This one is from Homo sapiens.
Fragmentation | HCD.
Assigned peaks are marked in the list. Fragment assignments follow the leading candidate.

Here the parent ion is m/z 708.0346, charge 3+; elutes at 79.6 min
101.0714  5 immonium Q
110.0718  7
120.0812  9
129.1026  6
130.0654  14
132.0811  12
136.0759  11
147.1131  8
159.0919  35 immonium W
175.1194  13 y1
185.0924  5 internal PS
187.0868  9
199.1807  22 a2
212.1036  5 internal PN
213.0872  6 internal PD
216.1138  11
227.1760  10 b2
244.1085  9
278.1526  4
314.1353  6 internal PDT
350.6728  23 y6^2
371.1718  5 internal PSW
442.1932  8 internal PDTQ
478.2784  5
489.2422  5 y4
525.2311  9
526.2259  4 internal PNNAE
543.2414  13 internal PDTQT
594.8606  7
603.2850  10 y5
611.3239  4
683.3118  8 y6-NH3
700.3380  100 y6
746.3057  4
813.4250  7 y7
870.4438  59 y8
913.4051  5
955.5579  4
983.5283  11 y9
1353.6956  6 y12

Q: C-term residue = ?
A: Arginine (R)

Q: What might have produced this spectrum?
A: LLPDTQTPSWLGLPNNAER
Confidence in the match: 0.99

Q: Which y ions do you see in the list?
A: y1, y4, y5, y6, y7, y8, y9 and y12.